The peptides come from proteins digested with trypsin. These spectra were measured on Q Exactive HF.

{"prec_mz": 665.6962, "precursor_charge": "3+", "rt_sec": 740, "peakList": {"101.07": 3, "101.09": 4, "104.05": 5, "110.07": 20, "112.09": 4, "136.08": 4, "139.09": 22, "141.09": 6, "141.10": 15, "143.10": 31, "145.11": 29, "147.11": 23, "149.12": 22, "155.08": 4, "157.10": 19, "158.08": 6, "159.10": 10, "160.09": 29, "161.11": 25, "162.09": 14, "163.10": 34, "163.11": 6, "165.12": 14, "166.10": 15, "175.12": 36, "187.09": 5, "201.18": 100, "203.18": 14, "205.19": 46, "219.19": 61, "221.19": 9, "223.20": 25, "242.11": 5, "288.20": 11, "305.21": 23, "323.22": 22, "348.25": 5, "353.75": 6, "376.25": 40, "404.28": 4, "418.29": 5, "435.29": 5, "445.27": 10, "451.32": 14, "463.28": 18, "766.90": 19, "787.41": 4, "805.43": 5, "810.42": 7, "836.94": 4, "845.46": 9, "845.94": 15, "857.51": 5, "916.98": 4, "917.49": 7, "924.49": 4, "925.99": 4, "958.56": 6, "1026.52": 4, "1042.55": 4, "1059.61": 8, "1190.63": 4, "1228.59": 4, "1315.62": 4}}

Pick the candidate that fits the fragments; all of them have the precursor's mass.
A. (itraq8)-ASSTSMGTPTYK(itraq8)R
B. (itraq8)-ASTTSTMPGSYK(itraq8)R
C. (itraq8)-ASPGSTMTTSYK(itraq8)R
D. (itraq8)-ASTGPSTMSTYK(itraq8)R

Result: C, (itraq8)-ASPGSTMTTSYK(itraq8)R. b and y ions matched to peaks: 5 for A, 6 for B, 10 for C and 8 for D.

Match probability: 99%
Fragment matches: 175.12 [y1], 857.51 [y4], 958.56 [y5], 1059.61 [y6], 1190.63 [y7], 766.90 [y11^2], 810.42 [y12^2], 376.25 [b1], 463.28 [b2], 805.43 [b6], 445.27 [b2-H2O], 787.41 [b6-H2O], 348.25 [a1], 435.29 [a2], 104.05 [imm M], 112.09 [imm R-NH3], 136.08 [imm Y], 305.21 [cleaved tag]